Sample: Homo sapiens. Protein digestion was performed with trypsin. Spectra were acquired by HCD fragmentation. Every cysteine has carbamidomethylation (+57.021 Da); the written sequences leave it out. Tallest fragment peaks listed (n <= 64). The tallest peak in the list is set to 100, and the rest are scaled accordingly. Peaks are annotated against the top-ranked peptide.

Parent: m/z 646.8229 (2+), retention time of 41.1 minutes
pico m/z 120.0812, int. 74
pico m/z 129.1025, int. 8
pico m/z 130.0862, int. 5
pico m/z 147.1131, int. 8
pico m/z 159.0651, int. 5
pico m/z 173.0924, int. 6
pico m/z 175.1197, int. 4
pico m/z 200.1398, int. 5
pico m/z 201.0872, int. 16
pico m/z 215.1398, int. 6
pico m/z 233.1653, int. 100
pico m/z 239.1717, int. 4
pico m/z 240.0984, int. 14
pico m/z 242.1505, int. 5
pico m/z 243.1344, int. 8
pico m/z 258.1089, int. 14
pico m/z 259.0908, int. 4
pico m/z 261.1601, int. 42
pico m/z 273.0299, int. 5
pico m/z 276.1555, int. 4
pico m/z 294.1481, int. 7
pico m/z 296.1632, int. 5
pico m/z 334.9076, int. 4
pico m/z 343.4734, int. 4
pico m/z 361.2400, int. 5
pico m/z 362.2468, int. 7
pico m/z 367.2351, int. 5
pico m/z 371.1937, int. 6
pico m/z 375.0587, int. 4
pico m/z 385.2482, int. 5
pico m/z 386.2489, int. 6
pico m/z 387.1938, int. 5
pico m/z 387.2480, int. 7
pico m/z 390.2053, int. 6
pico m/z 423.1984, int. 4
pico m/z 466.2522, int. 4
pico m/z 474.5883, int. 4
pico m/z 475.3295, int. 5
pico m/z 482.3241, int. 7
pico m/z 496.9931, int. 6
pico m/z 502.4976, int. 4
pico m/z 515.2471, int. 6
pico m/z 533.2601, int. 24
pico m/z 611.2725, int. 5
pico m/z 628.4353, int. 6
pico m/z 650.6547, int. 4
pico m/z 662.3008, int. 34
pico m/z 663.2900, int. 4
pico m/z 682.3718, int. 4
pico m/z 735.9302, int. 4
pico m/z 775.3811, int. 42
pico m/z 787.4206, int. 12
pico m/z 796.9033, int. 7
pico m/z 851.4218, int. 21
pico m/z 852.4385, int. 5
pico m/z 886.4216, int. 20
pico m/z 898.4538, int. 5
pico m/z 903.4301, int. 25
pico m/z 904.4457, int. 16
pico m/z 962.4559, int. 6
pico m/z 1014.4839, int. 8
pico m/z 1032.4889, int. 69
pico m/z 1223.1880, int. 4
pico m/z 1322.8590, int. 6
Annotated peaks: 147.1131 is y1 +K | 276.1555 is y2 +E | 533.2601 is y4 +EQ | 662.3008 is y5 +E | 775.3811 is y6 +L | 903.4301 is y7 +Q | 1032.4889 is y8 +E | 261.1601 is b2 +FL | 390.2053 is b3 +E | 129.1025 is y1-H2O | 130.0862 is y1-NH3 | 387.1938 is y3-NH3 | 515.2471 is y4-H2O | 886.4216 is y7-NH3 | 1014.4839 is y8-H2O | 233.1653 is a2 | 215.1398 is int(LE-CO) | 240.0984 is int(EQ-H2O) | 242.1505 is int(QL) | 243.1344 is int(LE) | 258.1089 is int(EQ) | 259.0908 is int(EE) | 371.1937 is int(LEQ) | 120.0812 is Imm-F
Candidates: {"FLEQLEEQEK": "almost certain"}
Elemental formula: C57H89N13O21 | Monoisotopic mass: 1291.6296 Da | Error: +1.3 ppm | Protein match: RB1-inducible coiled-coil protein 1 (RB1CC1, Q8TDY2) | Position in protein: 1302-1311 | Organism: Homo sapiens | Observed mass: 1291.631 Da